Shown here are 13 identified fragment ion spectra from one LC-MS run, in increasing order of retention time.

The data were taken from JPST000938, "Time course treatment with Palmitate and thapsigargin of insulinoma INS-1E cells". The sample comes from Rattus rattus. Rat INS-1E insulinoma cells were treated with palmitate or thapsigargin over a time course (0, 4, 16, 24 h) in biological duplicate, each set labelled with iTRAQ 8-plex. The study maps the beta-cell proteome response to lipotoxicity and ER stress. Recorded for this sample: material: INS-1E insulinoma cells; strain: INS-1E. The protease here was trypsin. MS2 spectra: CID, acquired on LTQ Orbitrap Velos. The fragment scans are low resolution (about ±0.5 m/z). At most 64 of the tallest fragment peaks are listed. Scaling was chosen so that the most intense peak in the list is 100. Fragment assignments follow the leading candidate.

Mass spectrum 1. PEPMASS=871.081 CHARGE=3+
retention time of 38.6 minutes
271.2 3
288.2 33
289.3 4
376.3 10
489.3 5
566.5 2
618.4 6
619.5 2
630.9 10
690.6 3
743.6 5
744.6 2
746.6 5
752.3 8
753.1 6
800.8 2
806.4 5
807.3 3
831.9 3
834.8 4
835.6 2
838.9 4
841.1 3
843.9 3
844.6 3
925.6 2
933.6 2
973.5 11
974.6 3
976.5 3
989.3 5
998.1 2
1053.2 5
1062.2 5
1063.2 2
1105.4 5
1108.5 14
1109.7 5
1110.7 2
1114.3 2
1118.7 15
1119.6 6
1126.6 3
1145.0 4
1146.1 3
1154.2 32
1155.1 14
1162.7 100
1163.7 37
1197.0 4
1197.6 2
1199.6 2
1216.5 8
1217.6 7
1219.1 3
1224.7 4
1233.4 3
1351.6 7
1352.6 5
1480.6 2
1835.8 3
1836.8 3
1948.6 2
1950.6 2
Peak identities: 288.2 y2; 566.5 y10 2+; 630.9 y11 2+; 933.6 y16 2+; 1062.2 y18 2+; 1118.7 y19 2+; 376.3 b1; 489.3 b2; 618.4 b3; 746.6 b4; 1108.5 b7; 1351.6 b9; 1480.6 b10; 1162.7 b18 2+; 1219.1 b19 2+; 271.2 y2-NH3; 976.5 b6-NH3; 619.5 b3 13C; 1109.7 b7 13C; 1352.6 b9 13C
First choice: (itraq8)-AIEQSC(cam)DQDENGNRTSVDLR
Confidence in the match: 99%
Next best: -
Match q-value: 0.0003
Precursor neutral mass: 2610.221 Da

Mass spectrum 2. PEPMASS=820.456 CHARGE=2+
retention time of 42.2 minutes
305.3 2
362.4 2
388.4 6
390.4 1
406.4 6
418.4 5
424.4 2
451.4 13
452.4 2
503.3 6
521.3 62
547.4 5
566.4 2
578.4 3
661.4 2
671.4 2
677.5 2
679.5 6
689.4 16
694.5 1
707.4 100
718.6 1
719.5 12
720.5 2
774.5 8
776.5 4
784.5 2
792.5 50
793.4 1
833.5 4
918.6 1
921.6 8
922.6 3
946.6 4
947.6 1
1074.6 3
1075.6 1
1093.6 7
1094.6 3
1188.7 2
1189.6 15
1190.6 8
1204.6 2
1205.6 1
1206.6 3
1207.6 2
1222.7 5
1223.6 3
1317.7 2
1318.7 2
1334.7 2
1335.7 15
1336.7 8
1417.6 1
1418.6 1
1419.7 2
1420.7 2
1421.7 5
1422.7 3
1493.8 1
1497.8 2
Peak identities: 451.4 y1; 566.4 y2; 694.5 y3; 921.6 y5; 1093.6 y7; 1222.7 y8; 418.4 b1; 547.4 b2; 719.5 b4; 833.5 b5; 946.6 b6; 1074.6 b7; 1189.6 b8; 390.4 a1; 452.4 y1 13C; 720.5 b4 13C; 922.6 y5 13C; 947.6 b6 13C; 1094.6 y7 13C; 1190.6 b8 13C; 1223.6 y8 13C
First choice: (itraq8)-LEGDNIQDK(itraq8)
Confidence in the match: 99%
Next best: -
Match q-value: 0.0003
Precursor neutral mass: 1638.897 Da

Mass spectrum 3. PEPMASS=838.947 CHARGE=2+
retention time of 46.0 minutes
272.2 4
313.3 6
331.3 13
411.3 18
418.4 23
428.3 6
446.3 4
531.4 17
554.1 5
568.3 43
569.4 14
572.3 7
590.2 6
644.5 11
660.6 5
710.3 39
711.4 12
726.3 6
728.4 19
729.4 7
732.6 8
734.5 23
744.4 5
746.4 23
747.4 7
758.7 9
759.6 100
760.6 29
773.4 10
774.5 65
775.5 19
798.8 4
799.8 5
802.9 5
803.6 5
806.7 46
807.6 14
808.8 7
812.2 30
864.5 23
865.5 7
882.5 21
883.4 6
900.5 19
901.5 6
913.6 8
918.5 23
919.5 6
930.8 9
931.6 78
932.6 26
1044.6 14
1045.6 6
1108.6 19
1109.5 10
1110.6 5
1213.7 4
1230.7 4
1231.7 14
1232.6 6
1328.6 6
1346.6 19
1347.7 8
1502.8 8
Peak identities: 331.3 y2; 446.3 y3; 746.4 y7; 918.5 y9; 418.4 b1; 531.4 b2; 644.5 b3; 759.6 b4; 931.6 b6; 1231.7 b10; 1346.6 b11; 1502.8 b12; 313.3 y2-H2O; 428.3 y3-H2O; 728.4 y7-H2O; 900.5 y9-H2O; 913.6 b6-H2O; 1213.7 b10-H2O; 1328.6 b11-H2O; 747.4 y7 13C; 760.6 b4 13C; 919.5 y9 13C; 932.6 b6 13C; 1232.6 b10 13C; 1347.7 b11 13C
First choice: (itraq8)-LLIDGDGAGDDRR
Confidence in the match: 99%
Next best: -
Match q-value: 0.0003
Precursor neutral mass: 1675.879 Da

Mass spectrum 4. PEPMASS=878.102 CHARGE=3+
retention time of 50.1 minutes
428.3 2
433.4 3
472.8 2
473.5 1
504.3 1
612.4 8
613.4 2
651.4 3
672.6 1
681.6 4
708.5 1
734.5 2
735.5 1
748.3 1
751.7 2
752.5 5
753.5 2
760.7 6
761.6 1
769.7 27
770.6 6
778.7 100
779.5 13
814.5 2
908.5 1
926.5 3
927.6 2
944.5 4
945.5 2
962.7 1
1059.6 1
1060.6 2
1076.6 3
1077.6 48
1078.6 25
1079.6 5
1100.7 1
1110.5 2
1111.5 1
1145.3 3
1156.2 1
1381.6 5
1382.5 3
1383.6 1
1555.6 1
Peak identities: 944.5 y9; 472.8 y9 2+; 681.6 y14 2+; 433.4 b1; 651.4 b3; 752.5 b4; 1077.6 b7; 926.5 y9-H2O; 769.7 y16-H2O 2+; 778.7 y16 2+ or b13-H2O 2+; 753.5 b4 13C; 927.6 y9-H2O 13C; 945.5 y9 13C; 1078.6 b7 13C
First choice: (itraq8)-QAFTPIDPPSGSADASPAGDRDR
Confidence in the match: 90%
Next best: -
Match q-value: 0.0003
Precursor neutral mass: 2631.284 Da

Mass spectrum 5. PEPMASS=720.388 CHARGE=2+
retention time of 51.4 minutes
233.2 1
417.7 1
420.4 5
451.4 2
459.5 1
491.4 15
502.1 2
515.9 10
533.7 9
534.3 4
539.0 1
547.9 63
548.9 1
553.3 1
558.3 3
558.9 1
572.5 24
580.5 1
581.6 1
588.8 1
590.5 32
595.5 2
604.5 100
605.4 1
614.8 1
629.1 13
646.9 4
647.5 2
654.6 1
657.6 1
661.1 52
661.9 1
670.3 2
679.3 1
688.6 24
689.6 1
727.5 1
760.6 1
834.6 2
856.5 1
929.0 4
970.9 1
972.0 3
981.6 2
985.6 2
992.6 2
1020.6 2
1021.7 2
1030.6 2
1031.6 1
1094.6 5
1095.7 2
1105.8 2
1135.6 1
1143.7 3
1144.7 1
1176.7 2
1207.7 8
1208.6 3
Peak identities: 1020.6 y8; 420.4 b1; 491.4 b5 2+; 1094.6 b6; 547.9 b6 2+; 1207.7 b7; 604.5 b7 2+; 661.1 b8 2+; 558.3 b2-H2O; 688.6 b3-NH3; 689.6 b3-NH3 13C; 1021.7 y8 13C; 1095.7 b6 13C; 1208.6 b7 13C
First choice: (itraq8)-DREEM(ox)LIIT
Confidence in the match: 99%
Next best: -
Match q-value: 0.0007
Precursor neutral mass: 1438.761 Da

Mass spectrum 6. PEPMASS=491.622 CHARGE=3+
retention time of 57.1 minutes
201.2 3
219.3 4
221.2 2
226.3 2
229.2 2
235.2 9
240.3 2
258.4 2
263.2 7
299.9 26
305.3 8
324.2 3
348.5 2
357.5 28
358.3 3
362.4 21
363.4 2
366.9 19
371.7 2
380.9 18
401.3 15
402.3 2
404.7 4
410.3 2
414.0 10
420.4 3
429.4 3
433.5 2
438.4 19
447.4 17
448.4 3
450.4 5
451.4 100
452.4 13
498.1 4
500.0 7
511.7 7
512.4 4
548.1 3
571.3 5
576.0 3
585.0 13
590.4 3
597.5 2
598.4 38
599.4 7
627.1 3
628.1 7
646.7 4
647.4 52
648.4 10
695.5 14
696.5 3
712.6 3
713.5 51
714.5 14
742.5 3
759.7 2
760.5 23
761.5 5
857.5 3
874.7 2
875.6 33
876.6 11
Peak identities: 451.4 y1; 598.4 y2; 299.9 y2 2+; 713.5 y3; 357.5 y3 2+; 414.0 y4 2+; 590.4 b3; 647.4 b4; 324.2 b4 2+; 760.5 b5; 380.9 b5 2+; 875.6 b6; 438.4 b6 2+; 695.5 y3-H2O; 742.5 b5-H2O; 857.5 b6-H2O; 452.4 y1 13C; 599.4 y2 13C; 648.4 b4 13C; 714.5 y3 13C; 761.5 b5 13C; 876.6 b6 13C
First choice: (itraq8)-ITAGLDM(ox)K(itraq8)
Confidence in the match: 98%
Next best: -
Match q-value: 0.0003
Precursor neutral mass: 1471.844 Da

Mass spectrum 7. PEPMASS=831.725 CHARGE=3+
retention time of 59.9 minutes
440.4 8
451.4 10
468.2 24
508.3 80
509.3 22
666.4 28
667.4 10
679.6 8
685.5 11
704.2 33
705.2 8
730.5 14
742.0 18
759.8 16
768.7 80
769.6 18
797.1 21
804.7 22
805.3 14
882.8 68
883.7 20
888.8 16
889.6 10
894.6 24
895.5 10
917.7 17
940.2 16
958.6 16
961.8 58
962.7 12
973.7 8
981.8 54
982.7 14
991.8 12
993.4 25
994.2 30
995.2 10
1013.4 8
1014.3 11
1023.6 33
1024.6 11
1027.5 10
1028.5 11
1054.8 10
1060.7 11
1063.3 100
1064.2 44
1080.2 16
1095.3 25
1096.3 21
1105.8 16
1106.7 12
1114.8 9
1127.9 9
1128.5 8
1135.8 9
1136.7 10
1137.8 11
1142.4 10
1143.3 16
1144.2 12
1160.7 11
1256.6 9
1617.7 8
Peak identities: 451.4 y3; 508.3 y4; 704.2 y12 2+; 768.7 y13 2+; 882.8 y15 2+; 940.2 y16 2+; 468.2 b1; 730.5 b3; 958.6 b5; 993.4 b14 2+; 440.4 a1; 509.3 y4 13C
First choice: (itraq8)-YM(ox)DLDELQNQGRSDGFER
Confidence in the match: 90%
Next best: -
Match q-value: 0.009
Precursor neutral mass: 2492.153 Da

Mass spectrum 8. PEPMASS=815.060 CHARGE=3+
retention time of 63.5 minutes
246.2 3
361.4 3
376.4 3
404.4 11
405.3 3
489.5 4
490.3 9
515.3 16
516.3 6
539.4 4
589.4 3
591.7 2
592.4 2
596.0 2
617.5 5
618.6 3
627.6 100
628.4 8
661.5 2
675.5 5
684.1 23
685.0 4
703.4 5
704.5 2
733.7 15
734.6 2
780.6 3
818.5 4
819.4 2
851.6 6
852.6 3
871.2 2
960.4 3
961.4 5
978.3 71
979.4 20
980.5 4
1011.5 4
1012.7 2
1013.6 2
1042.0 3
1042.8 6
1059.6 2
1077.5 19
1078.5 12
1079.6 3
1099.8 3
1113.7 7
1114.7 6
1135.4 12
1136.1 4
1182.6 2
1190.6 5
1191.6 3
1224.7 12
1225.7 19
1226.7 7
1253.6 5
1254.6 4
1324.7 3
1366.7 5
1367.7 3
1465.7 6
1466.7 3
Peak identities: 246.2 y2; 361.4 y3; 490.3 y4; 589.4 y5; 703.4 y6; 818.5 y7; 1077.5 y9; 539.4 y9 2+; 1190.6 y10; 596.0 y10 2+; 376.4 b1; 489.5 b2; 617.5 b3; 780.6 b4; 851.6 b5; 1011.5 b6; 1182.6 b8; 1253.6 b9; 627.6 b9 2+; 1366.7 b10; 684.1 b10 2+; 1465.7 b11; 733.7 b11 2+; 1135.4 b18 2+; 960.4 y8-H2O; 961.4 y8-NH3; 1059.6 y9-H2O; 1225.7 a9; 618.6 b3 13C; 704.5 y6 13C; 819.4 y7 13C; 852.6 b5 13C; 1012.7 b6 13C; 1078.5 y9 13C; 1191.6 y10 13C; 1254.6 b9 13C; 1367.7 b10 13C; 1466.7 b11 13C
First choice: (itraq8)-ALQYAC(cam)GNALVC(cam)DNVEDAR
Confidence in the match: 99%
Next best: -
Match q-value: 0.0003
Precursor neutral mass: 2442.158 Da

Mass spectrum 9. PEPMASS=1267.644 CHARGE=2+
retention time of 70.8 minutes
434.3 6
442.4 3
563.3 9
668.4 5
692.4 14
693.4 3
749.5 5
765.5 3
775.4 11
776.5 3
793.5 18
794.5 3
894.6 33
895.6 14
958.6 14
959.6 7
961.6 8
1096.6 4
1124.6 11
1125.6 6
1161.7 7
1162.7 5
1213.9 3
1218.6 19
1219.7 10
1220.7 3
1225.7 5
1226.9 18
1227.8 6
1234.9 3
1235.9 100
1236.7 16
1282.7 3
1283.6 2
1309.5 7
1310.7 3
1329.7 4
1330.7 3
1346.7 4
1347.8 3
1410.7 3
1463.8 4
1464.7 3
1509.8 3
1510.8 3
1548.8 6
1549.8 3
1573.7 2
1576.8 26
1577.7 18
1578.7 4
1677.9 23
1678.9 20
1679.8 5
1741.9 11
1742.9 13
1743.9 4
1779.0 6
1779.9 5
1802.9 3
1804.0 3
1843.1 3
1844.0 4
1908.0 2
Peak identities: 958.6 y8; 1225.7 y11; 1282.7 y12; 1410.7 y13; 1573.7 y14; 1741.9 y16; 1843.1 y17; 434.3 b1; 563.3 b2; 692.4 b3; 793.5 b4; 961.6 b6; 1124.6 b7; 1309.5 b9; 1463.8 b11; 1576.8 b12; 1802.9 b14; 775.4 b4-H2O; 765.5 a4; 1096.6 a7; 1548.8 a12; 693.4 b3 13C; 776.5 b4-H2O 13C; 794.5 b4 13C; 959.6 y8 13C; 1125.6 b7 13C; 1283.6 y12 13C; 1310.7 b9 13C; 1464.7 b11 13C; 1577.7 b12 13C; 1742.9 y16 13C; 1804.0 b14 13C; 1844.0 y17 13C
First choice: (itraq8)-EEETPAYQGPGIPELLSPM(ox)R
Confidence in the match: 99%
Next best: -
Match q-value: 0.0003
Precursor neutral mass: 2533.273 Da

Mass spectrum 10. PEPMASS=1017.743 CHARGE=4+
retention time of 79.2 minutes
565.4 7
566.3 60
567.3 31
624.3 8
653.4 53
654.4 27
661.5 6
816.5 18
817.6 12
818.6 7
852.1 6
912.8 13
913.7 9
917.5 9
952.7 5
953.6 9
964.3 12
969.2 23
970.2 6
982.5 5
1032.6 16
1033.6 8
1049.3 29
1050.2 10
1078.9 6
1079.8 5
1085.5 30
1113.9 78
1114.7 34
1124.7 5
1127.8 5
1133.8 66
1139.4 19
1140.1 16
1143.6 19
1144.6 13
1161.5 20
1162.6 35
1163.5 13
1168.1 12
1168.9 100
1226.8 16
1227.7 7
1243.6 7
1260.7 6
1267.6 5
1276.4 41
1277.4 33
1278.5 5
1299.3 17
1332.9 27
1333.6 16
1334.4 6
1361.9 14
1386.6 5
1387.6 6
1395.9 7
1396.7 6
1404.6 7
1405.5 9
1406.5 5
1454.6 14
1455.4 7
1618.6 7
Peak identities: 566.3 y4; 653.4 y5; 816.5 y6; 917.5 y7; 1032.6 y8; 1161.5 y9; 1260.7 y10; 661.5 b3; 912.8 b14 2+; 969.2 b15 2+; 1049.3 b16 2+; 1113.9 b17 2+; 1226.8 b19 2+; 1276.4 b20 2+; 1332.9 b21 2+; 1454.6 b24 2+; 1143.6 y9-H2O; 1243.6 y10-NH3; 1386.6 y12-H2O; 1387.6 y12-NH3; 654.4 y5 13C; 817.6 y6 13C; 1033.6 y8 13C; 1144.6 y9-H2O 13C
First choice: (itraq8)-QLDGQSSQVYEAGRLC(cam)EPEVLGSVEDTYSPFFR
Confidence in the match: 90%
Next best: -
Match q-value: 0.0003
Precursor neutral mass: 4066.943 Da

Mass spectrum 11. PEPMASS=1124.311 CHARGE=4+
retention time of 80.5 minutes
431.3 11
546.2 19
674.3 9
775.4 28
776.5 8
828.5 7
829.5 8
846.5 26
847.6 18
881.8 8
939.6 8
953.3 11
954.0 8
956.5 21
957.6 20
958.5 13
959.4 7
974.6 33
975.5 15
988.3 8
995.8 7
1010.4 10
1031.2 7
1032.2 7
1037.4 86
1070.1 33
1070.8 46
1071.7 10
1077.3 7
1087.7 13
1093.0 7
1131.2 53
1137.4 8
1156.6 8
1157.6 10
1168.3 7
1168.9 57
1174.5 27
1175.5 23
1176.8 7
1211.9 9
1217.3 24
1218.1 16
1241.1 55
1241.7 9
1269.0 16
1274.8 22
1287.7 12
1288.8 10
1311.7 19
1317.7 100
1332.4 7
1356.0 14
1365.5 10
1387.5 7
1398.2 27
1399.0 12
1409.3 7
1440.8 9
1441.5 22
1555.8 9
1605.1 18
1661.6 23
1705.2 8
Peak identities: 431.3 y3; 546.2 y4; 674.3 y5; 775.4 y6; 846.5 y7; 974.6 y8; 1087.7 y9; 1287.7 y11; 953.3 b14 2+; 1131.2 b17 2+; 1365.5 b21 2+; 1070.1 b25 3+; 1217.3 b29 3+; 1241.1 b30 3+; 1398.2 b34 3+; 1440.8 b35 3+; 828.5 y7-H2O; 829.5 y7-NH3; 956.5 y8-H2O; 1156.6 y10-H2O; 1157.6 y10-NH3; 881.8 b12 2+ or y23-H2O 3+; 1174.5 y10 or b28 3+; 776.5 y6 13C; 847.6 y7 13C; 975.5 y8 13C; 1288.8 y11 13C
First choice: (itraq8)-LNLFTTDEEEEHAALSRPEELSYEVISIQATQDQQR
Confidence in the match: 99%
Next best: -
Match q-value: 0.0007
Precursor neutral mass: 4493.215 Da

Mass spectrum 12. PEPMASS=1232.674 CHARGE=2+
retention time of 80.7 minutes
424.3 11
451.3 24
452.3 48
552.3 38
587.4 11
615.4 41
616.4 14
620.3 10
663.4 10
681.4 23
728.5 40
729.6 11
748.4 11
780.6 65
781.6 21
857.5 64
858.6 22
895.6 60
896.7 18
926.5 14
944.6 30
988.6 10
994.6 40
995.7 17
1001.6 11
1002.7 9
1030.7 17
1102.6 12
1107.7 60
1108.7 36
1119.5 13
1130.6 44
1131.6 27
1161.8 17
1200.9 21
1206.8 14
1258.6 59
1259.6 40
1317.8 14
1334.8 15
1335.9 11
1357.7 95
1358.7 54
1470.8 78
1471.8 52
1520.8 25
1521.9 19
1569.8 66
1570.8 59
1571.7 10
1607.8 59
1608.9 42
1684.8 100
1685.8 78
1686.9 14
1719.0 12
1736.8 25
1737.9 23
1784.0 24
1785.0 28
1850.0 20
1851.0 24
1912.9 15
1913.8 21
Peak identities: 451.3 y1; 552.3 y2; 681.4 y3; 780.6 y4; 895.6 y5; 994.6 y6; 1107.7 y7; 1206.8 y8; 1334.8 y9; 1520.8 y11; 1607.8 y12; 1736.8 y13; 1850.0 y14; 452.3 b1; 615.4 b2; 728.5 b3; 857.5 b4; 944.6 b5; 1001.6 b6; 1130.6 b7; 1258.6 b8; 1357.7 b9; 1470.8 b10; 1569.8 b11; 1684.8 b12; 1784.0 b13; 1912.9 b14; 663.4 y3-H2O; 1317.8 y9-NH3; 1719.0 y13-H2O; 926.5 b5-H2O; 424.3 a1; 587.4 a2; 1102.6 a7; 616.4 b2 13C; 729.6 b3 13C; 781.6 y4 13C; 858.6 b4 13C; 896.7 y5 13C; 995.7 y6 13C; 1108.7 y7 13C; 1131.6 b7 13C; 1259.6 b8 13C; 1335.9 y9 13C; 1358.7 b9 13C; 1471.8 b10 13C; 1521.9 y11 13C; 1570.8 b11 13C; 1608.9 y12 13C; 1685.8 b12 13C; 1737.9 y13 13C; 1785.0 b13 13C; 1851.0 y14 13C; 1913.8 b14 13C
First choice: (itraq8)-FYLESGEQVLVDVETK(itraq8)
Confidence in the match: 99%
Next best: -
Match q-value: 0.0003
Precursor neutral mass: 2463.333 Da

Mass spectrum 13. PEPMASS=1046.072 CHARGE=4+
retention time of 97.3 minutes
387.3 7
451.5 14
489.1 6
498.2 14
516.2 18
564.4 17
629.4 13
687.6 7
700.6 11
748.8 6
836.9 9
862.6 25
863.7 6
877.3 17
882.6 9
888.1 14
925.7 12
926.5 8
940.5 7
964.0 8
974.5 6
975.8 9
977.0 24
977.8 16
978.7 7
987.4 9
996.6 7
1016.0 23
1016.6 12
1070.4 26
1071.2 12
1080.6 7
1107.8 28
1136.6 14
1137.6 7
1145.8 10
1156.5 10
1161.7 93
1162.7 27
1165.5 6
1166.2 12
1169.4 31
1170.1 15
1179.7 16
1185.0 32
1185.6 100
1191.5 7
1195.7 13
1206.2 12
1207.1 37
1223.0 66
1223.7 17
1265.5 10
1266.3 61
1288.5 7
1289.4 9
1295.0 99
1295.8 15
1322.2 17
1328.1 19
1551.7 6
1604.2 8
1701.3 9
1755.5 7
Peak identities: 451.5 y1; 564.4 y2; 748.8 y4; 862.6 y5; 975.8 y6; 888.1 y18 3+; 925.7 y19 3+; 987.4 y21 3+; 1016.0 y22 3+; 1070.4 y23 3+; 1161.7 y25 3+; 1223.0 y27 3+; 1295.0 y29 3+; 1328.1 y30 3+; 387.3 b4; 516.2 b5; 629.4 b6; 700.6 b7; 1136.6 b10; 1223.7 b11; 1165.5 b21 2+; 1604.2 b26 2+; 1169.4 b29 3+; 1207.1 b30 3+; 498.2 b5-H2O; 877.3 y10 2+ or b16-H2O 2+; 1206.2 y16 2+ or b22-H2O 2+; 863.7 y5 13C; 1137.6 b10 13C
First choice: (ac)-ASVSELAC(cam)IYSALILHDDEVTVTEDK(itraq8)INALIK(itraq8)
Confidence in the match: 90%
Next best: -
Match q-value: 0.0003
Precursor neutral mass: 4180.259 Da